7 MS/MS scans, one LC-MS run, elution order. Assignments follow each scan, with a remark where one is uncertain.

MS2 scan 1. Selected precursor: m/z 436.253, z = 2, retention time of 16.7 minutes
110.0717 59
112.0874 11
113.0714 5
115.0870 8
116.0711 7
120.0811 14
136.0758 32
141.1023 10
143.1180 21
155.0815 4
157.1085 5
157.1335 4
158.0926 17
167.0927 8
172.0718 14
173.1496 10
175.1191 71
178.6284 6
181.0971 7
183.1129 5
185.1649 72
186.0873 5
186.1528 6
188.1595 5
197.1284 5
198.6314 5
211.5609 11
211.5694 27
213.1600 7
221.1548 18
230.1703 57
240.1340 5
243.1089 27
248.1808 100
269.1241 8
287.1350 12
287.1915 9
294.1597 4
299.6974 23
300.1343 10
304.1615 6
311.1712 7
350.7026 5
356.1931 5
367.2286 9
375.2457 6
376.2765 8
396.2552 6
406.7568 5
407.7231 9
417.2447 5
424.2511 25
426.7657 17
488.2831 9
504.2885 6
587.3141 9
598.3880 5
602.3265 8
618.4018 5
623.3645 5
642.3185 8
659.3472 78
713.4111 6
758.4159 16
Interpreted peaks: none
Suggested sequence: no peptide assigned

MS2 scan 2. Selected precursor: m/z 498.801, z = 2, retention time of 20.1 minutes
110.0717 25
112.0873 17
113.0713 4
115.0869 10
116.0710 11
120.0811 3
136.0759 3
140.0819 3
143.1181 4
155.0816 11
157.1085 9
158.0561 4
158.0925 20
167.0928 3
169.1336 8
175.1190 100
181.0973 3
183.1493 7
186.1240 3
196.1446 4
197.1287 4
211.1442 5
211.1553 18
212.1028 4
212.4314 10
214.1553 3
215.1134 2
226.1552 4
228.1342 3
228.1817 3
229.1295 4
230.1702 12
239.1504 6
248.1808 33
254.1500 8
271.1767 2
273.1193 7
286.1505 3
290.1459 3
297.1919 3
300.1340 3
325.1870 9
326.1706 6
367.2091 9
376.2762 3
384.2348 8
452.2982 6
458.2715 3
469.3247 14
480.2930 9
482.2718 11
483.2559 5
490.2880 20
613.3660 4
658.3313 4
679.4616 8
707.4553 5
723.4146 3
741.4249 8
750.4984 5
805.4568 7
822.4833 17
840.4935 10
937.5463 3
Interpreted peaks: none
Suggested sequence: unassigned

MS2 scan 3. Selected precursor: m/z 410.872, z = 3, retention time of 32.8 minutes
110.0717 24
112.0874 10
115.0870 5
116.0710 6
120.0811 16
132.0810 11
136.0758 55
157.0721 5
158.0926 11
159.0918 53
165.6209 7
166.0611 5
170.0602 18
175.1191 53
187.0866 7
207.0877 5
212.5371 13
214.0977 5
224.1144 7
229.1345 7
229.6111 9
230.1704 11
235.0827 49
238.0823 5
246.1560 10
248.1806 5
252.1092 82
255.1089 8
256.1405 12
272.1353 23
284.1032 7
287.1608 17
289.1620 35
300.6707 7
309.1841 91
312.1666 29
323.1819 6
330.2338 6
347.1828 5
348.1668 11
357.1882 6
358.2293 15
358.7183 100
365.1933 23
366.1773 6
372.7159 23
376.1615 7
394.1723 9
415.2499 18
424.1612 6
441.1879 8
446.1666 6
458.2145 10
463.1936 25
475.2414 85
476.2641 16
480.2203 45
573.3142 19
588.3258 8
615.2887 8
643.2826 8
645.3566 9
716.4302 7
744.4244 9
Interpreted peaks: none
Suggested sequence: no peptide assigned

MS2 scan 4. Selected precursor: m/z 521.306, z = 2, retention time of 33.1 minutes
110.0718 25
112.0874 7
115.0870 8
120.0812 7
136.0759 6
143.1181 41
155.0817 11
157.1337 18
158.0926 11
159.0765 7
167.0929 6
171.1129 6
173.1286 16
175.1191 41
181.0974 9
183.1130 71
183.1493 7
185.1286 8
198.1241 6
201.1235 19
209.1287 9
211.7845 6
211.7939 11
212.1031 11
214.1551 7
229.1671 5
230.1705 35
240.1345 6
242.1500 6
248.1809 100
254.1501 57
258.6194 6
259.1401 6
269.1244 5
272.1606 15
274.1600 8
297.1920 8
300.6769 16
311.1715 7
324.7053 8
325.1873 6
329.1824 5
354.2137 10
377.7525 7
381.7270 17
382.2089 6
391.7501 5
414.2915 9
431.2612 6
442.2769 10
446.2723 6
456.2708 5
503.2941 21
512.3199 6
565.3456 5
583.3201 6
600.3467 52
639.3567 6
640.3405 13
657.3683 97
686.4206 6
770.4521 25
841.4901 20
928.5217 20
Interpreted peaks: none
Suggested sequence: not identified

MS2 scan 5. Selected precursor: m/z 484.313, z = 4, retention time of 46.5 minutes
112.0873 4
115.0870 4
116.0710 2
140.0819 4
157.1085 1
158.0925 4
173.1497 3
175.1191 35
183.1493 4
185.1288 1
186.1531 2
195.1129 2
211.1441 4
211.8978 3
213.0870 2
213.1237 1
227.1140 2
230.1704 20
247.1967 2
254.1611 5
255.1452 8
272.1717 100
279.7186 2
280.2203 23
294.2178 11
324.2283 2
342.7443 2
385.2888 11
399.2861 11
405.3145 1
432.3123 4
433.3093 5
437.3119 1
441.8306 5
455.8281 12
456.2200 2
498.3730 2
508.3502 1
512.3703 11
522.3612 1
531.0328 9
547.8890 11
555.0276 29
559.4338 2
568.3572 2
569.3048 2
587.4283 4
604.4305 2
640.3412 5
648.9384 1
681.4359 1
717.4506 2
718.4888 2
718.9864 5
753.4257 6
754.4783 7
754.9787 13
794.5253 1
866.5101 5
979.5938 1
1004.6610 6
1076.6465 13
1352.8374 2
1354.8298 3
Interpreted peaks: immonium R-NH3 = 112.0873 | intact tag = 230.1704
Suggested sequence: (+229.16)-ALEELIK(+229.16)FRK(+229.16)
Certainty: weak

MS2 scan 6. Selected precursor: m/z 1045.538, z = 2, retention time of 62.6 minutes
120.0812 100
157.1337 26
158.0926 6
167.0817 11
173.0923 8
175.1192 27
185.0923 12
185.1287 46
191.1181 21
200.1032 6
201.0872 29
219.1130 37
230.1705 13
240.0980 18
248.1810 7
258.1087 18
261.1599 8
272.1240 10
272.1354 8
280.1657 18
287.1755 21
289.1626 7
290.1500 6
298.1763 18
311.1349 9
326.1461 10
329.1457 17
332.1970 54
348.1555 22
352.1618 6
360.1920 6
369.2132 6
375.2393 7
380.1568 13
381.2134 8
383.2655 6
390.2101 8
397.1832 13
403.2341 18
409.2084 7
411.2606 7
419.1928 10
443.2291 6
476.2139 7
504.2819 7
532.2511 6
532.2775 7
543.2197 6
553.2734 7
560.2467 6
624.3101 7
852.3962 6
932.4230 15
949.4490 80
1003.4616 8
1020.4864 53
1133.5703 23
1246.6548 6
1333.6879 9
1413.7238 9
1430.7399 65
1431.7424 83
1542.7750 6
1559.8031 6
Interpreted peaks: y1 = 175.1192 | y3 = 403.2341 | y4 = 532.2775 | y1-NH3 = 158.0926 | b3-H2O = 409.2084 | b8-H2O++ = 504.2819 | immonium F = 120.0812
Suggested sequence: (+42.01)-MPRRISEIFGVTEEDLR
Certainty: weak

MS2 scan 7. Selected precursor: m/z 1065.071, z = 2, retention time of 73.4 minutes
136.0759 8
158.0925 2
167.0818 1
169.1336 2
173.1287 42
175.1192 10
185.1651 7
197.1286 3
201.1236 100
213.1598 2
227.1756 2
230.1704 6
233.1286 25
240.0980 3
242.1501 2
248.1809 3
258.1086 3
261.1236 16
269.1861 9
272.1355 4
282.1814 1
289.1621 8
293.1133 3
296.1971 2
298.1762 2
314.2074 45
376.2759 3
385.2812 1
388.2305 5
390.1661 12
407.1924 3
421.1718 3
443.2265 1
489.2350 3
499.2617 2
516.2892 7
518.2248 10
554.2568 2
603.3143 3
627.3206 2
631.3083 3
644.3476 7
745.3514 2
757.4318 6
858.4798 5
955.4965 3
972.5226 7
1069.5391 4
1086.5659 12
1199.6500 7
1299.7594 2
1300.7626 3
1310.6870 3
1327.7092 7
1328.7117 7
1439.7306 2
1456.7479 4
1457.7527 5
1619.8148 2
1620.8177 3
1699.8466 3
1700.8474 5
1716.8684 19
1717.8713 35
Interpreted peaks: none
Suggested sequence: unassigned

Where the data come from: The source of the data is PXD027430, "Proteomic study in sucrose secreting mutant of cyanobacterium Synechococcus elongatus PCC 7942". The sample is from Synechococcus elongatus PCC 7942 = FACHB-805. Proteomic analysis of a Synechococcus elongatus PCC 7942 strain engineered for inducible sucrose secretion, to see how sucrose export changes the proteome. Samples were TMT-labelled and pooled, so the single run holds several conditions mixed together. The peptides result from digestion with trypsin. Note that the instrument was Q Exactive HF.